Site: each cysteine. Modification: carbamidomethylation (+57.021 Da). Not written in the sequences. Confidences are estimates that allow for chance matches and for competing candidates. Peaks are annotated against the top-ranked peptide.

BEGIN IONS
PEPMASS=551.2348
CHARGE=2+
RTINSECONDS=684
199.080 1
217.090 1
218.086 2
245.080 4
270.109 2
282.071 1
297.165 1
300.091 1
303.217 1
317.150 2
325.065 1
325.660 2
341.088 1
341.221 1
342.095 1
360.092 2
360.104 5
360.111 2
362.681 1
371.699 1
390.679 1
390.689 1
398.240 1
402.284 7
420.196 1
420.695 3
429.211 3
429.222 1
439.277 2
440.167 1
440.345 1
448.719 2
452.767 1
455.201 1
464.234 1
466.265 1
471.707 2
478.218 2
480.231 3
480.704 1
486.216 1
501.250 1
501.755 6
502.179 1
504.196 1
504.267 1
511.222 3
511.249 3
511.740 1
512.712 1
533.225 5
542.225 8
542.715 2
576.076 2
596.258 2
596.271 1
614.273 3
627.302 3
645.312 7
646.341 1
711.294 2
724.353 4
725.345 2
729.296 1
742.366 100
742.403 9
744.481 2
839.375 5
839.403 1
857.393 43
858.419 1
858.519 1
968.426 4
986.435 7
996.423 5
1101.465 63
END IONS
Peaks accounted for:
  303.217 y2
  402.284 y3
  645.312 y4
  742.366 y5
  857.393 y6
  986.435 y7
  245.080 b2
  360.104 b3
  627.302 y4-H2O
  725.345 y5-NH3
  839.375 y6-H2O
  420.196 y6-H2O++
  968.426 y7-H2O
  342.095 b3-H2O
  542.225 precursor-H2O++
  1101.465 precursor
  341.088 PY[Phospho] internal
  596.258 PY[Phospho]VR internal
Interpretation: DEDPY[Phospho]VRK (confident)
PTMs: phosphorylation on Y5 | Elemental formula: C44H69N12O19P | Monoisotopic mass: 1100.4540 Da | Precursor error: +1.0 ppm | Intensity explained: 71% | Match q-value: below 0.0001 | Stretches of unproven order: R7-K8

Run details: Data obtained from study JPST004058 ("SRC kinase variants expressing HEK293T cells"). The sample material stems from Homo sapiens. Conditions of this sample: strain: HEK293T; material: cell lysate; extract: TiO2 phosphopeptide enrichment. Protease used: trypsin.